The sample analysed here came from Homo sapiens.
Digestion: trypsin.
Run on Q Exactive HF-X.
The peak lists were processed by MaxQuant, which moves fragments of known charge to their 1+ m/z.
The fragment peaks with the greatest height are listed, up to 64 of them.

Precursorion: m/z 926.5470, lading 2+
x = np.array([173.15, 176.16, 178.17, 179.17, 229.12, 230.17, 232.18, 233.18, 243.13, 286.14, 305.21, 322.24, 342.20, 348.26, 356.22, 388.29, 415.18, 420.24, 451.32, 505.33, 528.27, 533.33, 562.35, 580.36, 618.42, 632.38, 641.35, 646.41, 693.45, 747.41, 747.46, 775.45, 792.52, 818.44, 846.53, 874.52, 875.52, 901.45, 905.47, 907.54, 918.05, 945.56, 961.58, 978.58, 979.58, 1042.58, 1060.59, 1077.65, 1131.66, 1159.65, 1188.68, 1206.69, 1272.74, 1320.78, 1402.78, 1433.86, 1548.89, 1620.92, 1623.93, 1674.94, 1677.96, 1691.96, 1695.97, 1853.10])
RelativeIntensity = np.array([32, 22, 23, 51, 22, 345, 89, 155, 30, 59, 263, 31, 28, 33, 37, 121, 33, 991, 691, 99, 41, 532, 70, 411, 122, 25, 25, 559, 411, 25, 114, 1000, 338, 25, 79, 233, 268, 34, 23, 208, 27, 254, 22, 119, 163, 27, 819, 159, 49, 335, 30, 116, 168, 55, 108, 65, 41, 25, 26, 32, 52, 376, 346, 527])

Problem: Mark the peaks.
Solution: y1 at 451.32 | y2 at 580.36 | y3 at 693.45 | y4 at 792.52 | y5 at 907.54 | y6 at 978.58 | y7 at 1077.65 | y8 at 1206.69 | b1 at 420.24 | b2 at 533.33 | b3 at 646.41 | b4 at 775.45 | b5 at 874.52 | b6 at 945.56 | b7 at 1060.59 | b8 at 1159.65 | b9 at 1272.74 | y2-H2O at 562.35 | y8-H2O at 1188.68 | b7-H2O at 1042.58 | a2 at 505.33 | a3 at 618.42 | a4 at 747.46 | a5 at 846.53 | a8 at 1131.66 | internal-EV at 229.12 | internal-LE at 243.13 | internal-VAD at 286.14 | internal-LEV at 342.20 | internal-LLE at 356.22 | internal-EVAD at 415.18 | cleaved tag at 305.21

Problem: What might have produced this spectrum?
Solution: [TMTpro]-DLLEVADVLEK[TMTpro] 99%

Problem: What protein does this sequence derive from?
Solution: GrpE protein homolog 1, mitochondrial (GRPEL1, Q9HAV7), residues 110 to 120.